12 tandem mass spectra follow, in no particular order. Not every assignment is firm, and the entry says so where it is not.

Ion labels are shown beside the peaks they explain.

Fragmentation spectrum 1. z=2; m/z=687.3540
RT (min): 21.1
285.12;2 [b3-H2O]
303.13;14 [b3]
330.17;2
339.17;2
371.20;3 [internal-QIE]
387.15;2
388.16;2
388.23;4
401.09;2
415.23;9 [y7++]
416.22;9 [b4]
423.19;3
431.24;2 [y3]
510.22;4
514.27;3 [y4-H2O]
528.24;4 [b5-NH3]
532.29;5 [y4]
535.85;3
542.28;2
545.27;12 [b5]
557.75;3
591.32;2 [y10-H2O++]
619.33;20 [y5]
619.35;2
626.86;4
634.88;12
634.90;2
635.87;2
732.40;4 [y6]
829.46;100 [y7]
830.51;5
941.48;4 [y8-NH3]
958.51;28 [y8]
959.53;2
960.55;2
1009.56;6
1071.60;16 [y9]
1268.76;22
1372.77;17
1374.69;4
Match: SSQIEPISTQQR
Assignment confidence: 99%
Precursor neutral mass: 1372.693 Da; Residues the ladder does not order: S1-Q3, Q10-R12

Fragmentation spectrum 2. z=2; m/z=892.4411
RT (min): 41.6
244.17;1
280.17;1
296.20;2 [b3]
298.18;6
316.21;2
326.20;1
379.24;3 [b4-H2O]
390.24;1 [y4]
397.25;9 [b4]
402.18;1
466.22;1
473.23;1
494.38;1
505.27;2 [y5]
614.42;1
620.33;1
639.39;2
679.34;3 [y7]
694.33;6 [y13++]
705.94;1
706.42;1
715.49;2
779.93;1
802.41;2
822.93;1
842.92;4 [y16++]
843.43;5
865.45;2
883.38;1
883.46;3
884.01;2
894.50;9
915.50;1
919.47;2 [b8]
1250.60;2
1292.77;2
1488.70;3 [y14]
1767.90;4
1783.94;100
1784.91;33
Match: VPVTPFYDSVSSDGSVK
Assignment confidence: 90%
Precursor neutral mass: 1782.868 Da; Residues the ladder does not order: P2-V3, P5-D8, S9-V10, G14-K17

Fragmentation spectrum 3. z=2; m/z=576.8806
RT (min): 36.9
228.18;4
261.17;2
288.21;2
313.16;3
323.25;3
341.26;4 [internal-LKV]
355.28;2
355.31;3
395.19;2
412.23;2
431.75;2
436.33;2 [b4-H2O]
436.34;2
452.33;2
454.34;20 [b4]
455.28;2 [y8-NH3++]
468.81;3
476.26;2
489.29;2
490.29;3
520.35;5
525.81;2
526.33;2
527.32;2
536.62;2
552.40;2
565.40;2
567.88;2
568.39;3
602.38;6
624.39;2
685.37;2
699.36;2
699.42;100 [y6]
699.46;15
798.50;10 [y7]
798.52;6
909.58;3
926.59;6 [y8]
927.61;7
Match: LLKVPISNIR
Assignment confidence: 85%
Protein match: Translation factor GUF1 homolog, chloroplastic (At5g08650, Q9FNM5); Precursor neutral mass: 1151.747 Da; Residues the ladder does not order: P5-R10

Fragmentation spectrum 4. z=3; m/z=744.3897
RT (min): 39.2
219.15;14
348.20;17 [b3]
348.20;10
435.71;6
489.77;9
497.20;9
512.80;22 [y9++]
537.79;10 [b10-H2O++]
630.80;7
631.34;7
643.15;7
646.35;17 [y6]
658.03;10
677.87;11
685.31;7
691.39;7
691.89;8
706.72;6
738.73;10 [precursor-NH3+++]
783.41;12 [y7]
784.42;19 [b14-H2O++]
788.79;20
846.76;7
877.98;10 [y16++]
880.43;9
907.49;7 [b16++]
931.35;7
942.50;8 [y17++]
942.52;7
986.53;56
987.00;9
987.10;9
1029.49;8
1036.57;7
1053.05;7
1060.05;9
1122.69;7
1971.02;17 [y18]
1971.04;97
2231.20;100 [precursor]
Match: LFSESTEKIGDLKHDLAEAK
Assignment confidence: 90%
Precursor neutral mass: 2230.147 Da; Residues the ladder does not order: L1-F2, S5-D11, L12-K13, D15-L16, A17-K20

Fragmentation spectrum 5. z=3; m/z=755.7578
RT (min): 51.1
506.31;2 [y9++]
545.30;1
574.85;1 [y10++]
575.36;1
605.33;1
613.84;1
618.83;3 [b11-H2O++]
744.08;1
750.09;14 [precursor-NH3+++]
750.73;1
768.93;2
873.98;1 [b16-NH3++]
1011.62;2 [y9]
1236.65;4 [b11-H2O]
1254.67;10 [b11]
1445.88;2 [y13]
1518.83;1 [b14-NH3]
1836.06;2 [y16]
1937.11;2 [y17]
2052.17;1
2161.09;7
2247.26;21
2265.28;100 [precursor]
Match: QSITDKFPTVHPLAIDLIEK
Assignment confidence: 60%
Precursor neutral mass: 2264.252 Da

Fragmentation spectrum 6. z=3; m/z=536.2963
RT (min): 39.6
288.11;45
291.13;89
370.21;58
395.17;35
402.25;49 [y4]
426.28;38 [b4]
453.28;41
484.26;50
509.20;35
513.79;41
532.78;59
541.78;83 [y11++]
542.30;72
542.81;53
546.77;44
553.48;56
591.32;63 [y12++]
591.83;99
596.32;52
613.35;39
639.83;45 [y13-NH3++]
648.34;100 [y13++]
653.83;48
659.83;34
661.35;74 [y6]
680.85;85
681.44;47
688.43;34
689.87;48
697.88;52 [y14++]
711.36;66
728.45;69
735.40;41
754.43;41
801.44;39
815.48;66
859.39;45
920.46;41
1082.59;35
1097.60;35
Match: VLVNVGGGIHC(+57.02)VGIGR
Assignment confidence: 90%
Precursor neutral mass: 1605.867 Da; Residues the ladder does not order: V1-L2, G6-H10, C11-V12, G13-R16

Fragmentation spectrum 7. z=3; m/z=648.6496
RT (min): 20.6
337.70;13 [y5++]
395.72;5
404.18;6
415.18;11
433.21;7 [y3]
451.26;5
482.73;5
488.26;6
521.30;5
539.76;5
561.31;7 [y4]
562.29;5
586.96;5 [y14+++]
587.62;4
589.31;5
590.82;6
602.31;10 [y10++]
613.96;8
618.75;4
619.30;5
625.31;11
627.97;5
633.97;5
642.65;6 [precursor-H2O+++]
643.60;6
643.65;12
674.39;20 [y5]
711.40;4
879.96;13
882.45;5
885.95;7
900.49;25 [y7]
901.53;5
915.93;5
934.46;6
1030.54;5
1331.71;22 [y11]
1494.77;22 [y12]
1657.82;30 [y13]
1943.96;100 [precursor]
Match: ANTYYKDSTPELKEER
Assignment confidence: 90%
Precursor neutral mass: 1942.927 Da; Residues the ladder does not order: A1-N2, D7-T9, P10-E11, E14-R16

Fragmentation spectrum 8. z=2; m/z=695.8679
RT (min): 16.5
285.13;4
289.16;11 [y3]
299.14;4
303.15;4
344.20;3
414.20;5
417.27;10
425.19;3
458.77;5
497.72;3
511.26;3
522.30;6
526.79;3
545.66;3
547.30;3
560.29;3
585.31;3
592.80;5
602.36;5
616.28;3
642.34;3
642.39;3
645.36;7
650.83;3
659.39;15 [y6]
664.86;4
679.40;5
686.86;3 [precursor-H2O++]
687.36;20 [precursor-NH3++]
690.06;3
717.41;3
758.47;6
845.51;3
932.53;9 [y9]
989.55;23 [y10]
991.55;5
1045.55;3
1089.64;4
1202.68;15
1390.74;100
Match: TSNVGSSVIEKGGR
Assignment confidence: 90%
Precursor neutral mass: 1389.721 Da; Residues the ladder does not order: T1-V4, S6-V8, I9-K11, G12-R14

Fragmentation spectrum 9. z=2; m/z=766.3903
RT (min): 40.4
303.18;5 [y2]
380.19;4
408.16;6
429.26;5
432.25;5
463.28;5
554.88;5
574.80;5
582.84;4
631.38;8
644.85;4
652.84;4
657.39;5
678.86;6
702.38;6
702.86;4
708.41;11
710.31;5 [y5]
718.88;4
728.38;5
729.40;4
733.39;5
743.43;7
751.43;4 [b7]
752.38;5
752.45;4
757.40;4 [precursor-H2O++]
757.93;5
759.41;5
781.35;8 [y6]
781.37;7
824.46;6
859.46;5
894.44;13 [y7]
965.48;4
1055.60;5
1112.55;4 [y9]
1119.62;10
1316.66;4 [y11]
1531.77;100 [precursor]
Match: SKGFAFLAYEDQR
Assignment confidence: 90%
Precursor neutral mass: 1530.766 Da; Residues the ladder does not order: S1-K2, G3-F4, A5-F6, Y9-D11, Q12-R13

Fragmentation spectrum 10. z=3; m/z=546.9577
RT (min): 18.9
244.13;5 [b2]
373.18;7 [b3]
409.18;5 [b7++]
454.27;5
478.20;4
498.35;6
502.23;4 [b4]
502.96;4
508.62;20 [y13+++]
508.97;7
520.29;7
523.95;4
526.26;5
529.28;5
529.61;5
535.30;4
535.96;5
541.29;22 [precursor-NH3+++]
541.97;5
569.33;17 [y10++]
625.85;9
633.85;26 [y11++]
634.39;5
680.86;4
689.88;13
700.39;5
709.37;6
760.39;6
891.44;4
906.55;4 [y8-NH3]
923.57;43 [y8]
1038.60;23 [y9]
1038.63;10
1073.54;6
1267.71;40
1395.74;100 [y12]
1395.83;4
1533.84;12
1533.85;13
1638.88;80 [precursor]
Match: DKEEVDTAAHVIRR
Assignment confidence: 90%
Precursor neutral mass: 1637.851 Da; Residues the ladder does not order: A8-R14

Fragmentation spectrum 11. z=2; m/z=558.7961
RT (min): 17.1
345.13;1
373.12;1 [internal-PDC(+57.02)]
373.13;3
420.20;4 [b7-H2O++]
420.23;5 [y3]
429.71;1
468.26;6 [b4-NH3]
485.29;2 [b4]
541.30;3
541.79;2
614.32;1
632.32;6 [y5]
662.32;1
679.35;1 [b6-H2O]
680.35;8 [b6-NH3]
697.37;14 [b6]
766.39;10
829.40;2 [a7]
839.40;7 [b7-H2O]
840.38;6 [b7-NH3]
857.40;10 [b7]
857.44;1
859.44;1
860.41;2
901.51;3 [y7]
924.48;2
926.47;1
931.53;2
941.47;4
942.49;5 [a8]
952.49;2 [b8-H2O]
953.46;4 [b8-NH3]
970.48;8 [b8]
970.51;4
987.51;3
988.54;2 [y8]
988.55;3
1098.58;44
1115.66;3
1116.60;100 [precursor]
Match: QSLRPDC(+57.02)IK
Assignment confidence: 99%
Precursor neutral mass: 1115.578 Da; Residues the ladder does not order: L3-R4, P5-D6

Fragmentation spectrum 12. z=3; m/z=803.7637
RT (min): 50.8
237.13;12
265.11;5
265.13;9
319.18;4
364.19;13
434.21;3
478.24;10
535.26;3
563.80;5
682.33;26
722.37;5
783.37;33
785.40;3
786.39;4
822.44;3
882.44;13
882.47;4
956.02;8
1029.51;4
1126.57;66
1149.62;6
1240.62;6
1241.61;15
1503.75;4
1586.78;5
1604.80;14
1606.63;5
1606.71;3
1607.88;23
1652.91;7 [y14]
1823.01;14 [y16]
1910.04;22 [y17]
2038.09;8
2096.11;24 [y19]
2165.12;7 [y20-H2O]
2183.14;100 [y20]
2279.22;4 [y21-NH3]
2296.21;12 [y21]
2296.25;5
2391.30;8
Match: LLSGESGISLIDRFDASKFPTR
Assignment confidence: 90%
Precursor neutral mass: 2408.269 Da; Residues the ladder does not order: G4-E5, G7-I8, S9-R22

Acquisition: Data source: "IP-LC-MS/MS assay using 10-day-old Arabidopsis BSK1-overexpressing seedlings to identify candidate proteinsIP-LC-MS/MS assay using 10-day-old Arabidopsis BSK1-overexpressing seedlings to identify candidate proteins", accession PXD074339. The analysed material came from Arabidopsis thaliana. Sample conditions: material: seedlings; time: 10 days; extract: anti-GFP immunoprecipitation. Proteolysis was carried out with trypsin. The spectra come from timsTOF Pro, and fragmentation was by CID.